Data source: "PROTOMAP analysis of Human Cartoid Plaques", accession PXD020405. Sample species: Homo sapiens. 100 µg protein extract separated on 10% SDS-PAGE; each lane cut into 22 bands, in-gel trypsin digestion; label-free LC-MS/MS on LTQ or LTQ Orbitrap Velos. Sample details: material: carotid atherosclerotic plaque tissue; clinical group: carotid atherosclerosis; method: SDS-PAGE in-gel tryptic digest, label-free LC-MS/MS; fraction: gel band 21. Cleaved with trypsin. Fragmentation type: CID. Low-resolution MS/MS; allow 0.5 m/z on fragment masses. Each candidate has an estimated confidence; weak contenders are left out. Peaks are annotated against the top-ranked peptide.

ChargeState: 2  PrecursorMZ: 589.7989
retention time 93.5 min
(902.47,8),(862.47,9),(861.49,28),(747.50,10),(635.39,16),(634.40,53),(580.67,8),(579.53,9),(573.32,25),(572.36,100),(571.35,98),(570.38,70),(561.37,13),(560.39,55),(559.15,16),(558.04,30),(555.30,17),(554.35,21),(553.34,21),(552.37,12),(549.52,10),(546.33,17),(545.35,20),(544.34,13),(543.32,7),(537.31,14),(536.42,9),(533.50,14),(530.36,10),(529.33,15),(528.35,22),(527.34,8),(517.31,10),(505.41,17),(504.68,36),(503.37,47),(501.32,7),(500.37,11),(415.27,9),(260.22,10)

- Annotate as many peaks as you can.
  260.22 y(2), 503.37 y(4), 634.40 y(5), 747.50 y(6), 861.49 y(7), 504.68 y(8)(2+), 533.50 y(9)(2+), 545.35 b(5), 415.27 b(4)-17, 527.34 b(5)-18, 528.35 b(5)-17, 902.47 b(8)-17, 635.39 y(5) isotope, 862.47 y(7) isotope

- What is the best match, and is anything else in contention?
  LGM(+15.99)NLMNELK (99%)

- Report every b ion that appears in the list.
  b5.

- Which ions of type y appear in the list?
  y2, y4, y5, y6, y7, y8 and y9.

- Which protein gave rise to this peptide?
  Tumor protein D53 (TPD52L1, Q16890), residues 71 to 80.

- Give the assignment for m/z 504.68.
  m/z 504.68 is assigned as y(8)(2+), that is, the last 8 residues (MNLMNELK), charge 2+.